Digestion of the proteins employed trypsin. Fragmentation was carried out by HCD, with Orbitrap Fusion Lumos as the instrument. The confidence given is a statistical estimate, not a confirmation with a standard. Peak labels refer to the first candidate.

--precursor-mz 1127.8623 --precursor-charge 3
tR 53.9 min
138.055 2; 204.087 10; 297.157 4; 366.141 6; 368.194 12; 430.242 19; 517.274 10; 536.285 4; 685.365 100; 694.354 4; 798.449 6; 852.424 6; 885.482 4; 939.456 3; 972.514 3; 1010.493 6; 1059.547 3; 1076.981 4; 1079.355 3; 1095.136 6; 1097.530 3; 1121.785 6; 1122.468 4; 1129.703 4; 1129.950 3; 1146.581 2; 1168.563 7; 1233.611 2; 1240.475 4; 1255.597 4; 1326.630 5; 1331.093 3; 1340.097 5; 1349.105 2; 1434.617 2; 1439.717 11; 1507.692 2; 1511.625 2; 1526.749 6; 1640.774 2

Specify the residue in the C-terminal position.
Arginine, i.e. R.

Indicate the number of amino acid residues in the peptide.
The peptide has 39 residues.

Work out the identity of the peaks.
297.16 (b4), 368.19 (b5), 430.24 (y4), 517.27 (y5), 536.29 (b7), 685.37 (y7), 694.35 (b9), 798.45 (y8), 852.42 (b11), 885.48 (y9), 939.46 (b12), 972.51 (y10), 1010.49 (b13), 1059.55 (y11), 1097.53 (b14), 1146.58 (y12), 1168.56 (b15), 1233.61 (y13), 1255.60 (b16), 1326.63 (b17), 1439.72 (b18), 1507.69 (y34++), 1526.75 (b19)

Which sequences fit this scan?
GPAAAPASASASASASALSGGSSSSC[+57.0215]SSSSSLPASPASR
Est. probability: 0.99
Other contenders: -

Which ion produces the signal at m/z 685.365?
m/z: 685.365 | Ion: y7 | Description: the last 7 residues (PASPASR), charge 1+

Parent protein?
Coiled-coil domain-containing protein 177 (Ccdc177, Q3UHB8, Mus musculus), residues 165 to 203.

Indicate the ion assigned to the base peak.
m/z 685.365 = y7; the last 7 residues (PASPASR), charge 1+.

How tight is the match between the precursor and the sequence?
With a calculated m/z of 1127.8535, the error comes to +7.8 ppm.